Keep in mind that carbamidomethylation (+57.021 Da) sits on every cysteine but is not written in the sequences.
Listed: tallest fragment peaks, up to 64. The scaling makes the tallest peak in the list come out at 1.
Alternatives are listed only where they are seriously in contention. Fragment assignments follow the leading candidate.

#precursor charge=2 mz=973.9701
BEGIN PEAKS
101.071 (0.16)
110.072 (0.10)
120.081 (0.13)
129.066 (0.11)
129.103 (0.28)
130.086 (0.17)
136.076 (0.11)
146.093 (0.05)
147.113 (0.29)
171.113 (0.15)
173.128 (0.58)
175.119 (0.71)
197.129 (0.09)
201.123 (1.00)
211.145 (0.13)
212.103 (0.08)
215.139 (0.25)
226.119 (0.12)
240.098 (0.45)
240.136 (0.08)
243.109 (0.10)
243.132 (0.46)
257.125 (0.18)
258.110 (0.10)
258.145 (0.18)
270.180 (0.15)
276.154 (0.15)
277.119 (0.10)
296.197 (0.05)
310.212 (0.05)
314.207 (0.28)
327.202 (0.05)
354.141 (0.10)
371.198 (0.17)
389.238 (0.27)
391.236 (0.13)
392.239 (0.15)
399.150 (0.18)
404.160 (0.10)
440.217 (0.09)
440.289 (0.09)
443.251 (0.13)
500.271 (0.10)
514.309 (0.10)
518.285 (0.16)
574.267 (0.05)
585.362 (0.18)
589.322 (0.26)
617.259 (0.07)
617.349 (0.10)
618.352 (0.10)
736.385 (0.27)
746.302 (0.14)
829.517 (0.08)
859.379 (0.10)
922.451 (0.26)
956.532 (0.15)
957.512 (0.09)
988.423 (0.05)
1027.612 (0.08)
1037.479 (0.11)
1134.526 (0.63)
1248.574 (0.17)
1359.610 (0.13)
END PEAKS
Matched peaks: 147.113 y_1 +K; 276.154 y_2 +E; 389.238 y_3 +L; 518.285 y_4 +E; 589.322 y_5 +A; 736.385 y_6 +F; 922.451 y_8 +GE; 1037.479 y_9 +D; 1134.526 y_10 +P; 1248.574 y_11 +N; 201.123 b_2 +SL; 314.207 b_3 +L; 443.251 b_4 +E; 129.103 y_1-H2O; 130.086 y_1-NH3; 258.145 y_2-H2O; 500.271 y_4-H2O; 1359.610 y_12-NH3; 296.197 b_3-H2O; 173.128 a_2; 212.103 NP internal; 215.139 LE-CO internal; 240.098 EQ-H2O internal; 243.109 QN internal; 243.132 LE internal; 257.125 QQ internal; 258.110 EQ internal; 277.119 EF internal; 399.150 PDGE internal; 617.259 PDGEFA internal; 101.071 immonium Q; 120.081 immonium F
Likeliest peptide: SLLEQQNPDGEFAELEK
Probability: 99%
Molecular formula: C84H131N21O32
Precursor mass error: -0.6 ppm
Cleavages seen: 13 of 16
Protein's organism: Neurospora crassa
Order not shown by the fragments: S1-L2, G10-E11

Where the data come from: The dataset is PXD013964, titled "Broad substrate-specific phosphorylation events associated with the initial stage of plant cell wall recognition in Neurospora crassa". The sample analysed here came from Neurospora crassa. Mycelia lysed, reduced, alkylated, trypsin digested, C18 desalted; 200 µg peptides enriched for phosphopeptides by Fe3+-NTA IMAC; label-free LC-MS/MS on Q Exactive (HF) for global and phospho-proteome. Experimental condition: strain: FGSC 2489; genotype: wild type; medium: Vogel's salts, pre-grown on 2% sucrose; treatment: glucomannodextrins; dose: 2 mM; time: 2 minute. The digestion used trypsin.